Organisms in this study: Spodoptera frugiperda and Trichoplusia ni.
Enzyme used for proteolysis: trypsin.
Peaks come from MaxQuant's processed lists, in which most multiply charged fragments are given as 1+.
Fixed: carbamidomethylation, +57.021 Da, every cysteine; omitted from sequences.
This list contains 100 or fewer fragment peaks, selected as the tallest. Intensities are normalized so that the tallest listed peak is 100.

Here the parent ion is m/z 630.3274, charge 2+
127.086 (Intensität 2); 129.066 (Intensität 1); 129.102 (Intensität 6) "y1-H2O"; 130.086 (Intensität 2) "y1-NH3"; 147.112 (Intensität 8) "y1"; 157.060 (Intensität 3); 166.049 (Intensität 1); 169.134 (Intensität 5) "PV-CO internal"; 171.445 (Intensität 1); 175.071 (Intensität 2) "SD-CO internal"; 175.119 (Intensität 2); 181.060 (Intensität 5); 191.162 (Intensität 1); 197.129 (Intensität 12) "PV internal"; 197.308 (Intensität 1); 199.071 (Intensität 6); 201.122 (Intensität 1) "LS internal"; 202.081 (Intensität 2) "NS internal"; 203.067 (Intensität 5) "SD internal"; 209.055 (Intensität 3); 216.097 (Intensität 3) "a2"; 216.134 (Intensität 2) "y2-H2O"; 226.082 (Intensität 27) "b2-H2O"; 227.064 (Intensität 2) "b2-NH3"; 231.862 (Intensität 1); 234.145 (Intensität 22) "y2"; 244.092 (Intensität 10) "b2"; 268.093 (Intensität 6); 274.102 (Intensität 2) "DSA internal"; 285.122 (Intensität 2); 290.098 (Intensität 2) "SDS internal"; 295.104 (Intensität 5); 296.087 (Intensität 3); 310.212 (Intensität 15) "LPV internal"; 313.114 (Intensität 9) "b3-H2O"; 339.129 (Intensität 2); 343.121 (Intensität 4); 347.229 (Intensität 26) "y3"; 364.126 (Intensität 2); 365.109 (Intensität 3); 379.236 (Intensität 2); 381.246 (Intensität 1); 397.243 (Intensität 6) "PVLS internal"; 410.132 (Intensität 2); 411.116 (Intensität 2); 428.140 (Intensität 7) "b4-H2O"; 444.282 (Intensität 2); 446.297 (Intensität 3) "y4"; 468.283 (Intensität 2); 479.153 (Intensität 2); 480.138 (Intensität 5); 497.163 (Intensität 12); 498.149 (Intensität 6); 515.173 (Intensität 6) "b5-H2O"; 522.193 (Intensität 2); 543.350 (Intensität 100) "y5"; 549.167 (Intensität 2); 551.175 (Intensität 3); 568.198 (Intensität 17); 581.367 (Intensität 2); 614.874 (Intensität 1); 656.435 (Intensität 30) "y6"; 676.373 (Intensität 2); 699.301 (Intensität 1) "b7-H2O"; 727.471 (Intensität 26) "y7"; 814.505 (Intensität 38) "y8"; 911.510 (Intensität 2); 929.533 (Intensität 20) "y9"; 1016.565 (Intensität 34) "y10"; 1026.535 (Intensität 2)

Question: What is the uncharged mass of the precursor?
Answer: Computed: 1258.640 Da. Method: (m/z − 1.00728) × 2.

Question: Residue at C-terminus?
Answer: Lysine [K].

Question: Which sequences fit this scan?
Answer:
1. ENSDSALPVLSK | high, 99%

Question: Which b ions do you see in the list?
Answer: b2.

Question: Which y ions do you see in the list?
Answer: y1, y2, y3, y4, y5, y6, y7, y8, y9 and y10.